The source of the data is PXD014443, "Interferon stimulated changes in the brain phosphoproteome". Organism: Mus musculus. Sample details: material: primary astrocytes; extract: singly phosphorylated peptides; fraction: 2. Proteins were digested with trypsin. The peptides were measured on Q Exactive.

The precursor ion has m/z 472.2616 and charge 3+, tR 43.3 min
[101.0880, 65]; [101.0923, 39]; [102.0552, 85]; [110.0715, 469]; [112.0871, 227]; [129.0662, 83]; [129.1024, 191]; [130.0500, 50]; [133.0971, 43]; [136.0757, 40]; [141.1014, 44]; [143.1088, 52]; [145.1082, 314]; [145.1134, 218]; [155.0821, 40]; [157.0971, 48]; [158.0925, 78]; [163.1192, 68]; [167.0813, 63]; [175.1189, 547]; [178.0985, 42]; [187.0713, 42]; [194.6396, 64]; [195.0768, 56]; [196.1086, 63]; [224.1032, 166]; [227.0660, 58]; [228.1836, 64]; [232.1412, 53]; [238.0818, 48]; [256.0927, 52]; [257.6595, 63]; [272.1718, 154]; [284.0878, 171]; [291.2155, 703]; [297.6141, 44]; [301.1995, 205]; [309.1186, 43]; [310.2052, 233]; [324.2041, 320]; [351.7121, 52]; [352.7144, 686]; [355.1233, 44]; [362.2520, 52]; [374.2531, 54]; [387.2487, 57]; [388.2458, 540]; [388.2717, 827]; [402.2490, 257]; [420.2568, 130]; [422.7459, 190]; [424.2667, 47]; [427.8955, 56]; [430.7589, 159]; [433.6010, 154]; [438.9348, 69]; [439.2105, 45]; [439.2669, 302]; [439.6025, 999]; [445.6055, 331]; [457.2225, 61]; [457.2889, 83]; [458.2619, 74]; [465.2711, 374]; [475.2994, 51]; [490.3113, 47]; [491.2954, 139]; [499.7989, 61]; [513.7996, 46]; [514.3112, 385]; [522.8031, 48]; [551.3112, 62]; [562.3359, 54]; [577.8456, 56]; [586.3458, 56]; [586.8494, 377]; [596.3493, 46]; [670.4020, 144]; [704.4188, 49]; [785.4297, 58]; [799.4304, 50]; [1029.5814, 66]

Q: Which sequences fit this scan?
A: {"[iTRAQ4plex]-TK[iTRAQ4plex]EGVGS[Phospho]PK[iTRAQ4plex]": "99%"}

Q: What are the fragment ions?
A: 102.0552 is Imm-E; 129.1024 is int. GV-CO; 157.0971 is int. GV; 187.0713 is int. EG; 194.6396 is y2++; 257.6595 is y4-H3PO4++; 291.2155 is y1; 324.2041 is b3++; 352.7144 is b4++; 388.2717 is y2; 402.2490 is b5++; 430.7589 is b6++; 439.6025 is p-H3PO4+++; 457.2889 is y3-H3PO4; 465.2711 is b7-H3PO4++; 513.7996 is b8-H3PO4++; 514.3112 is y4-H3PO4; 670.4020 is y6-H3PO4; 704.4188 is b4

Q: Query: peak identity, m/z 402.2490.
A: The ion b5++ gives the peak at m/z 402.2490; it corresponds to the first 5 residues (TKEGV), charge 2+.

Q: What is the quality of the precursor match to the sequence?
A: Theoretical m/z = 472.2604, thus error = +2.5 ppm.

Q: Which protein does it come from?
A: E3 ubiquitin-protein ligase UBR4 (Ubr4, A2AN08), residues 451 to 459.